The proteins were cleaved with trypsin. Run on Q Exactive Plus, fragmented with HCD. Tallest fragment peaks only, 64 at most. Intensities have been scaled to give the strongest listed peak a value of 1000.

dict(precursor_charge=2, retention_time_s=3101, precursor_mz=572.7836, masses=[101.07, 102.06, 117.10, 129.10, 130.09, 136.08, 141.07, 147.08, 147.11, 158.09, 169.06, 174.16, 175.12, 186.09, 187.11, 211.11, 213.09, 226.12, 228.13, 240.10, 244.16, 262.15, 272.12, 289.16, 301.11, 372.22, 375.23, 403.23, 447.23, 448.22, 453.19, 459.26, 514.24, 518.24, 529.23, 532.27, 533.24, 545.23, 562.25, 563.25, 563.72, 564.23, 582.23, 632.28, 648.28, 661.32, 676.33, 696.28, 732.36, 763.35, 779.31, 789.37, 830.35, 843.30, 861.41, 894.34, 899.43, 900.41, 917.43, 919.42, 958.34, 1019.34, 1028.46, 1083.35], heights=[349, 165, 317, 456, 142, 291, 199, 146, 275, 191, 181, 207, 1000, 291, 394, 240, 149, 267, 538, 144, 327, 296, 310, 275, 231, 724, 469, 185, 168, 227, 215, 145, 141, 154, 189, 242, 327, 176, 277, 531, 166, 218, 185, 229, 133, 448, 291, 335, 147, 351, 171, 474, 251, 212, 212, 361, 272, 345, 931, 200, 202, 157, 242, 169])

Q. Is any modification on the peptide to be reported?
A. No, there is none to report.

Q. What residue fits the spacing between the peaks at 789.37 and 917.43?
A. Subtraction gives 128.06, which matches the residue mass of glutamine (Q) (128.06).

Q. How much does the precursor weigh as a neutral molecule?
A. 1143.553 Da, the result of (m/z minus 1.00728) times 2.

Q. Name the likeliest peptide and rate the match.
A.
- VQQQEEVER (confidence 0.99)

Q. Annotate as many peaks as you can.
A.
immonium Q 101.07
immonium E 102.06
y1-17 158.09
y1 175.12
b2-17 211.11
b2 228.13
y3 403.23
y8-18^2 514.24
y4 532.27
y5 661.32
y6 789.37
y7-18 899.43
y7-17 900.41
y7 917.43
y8-17 1028.46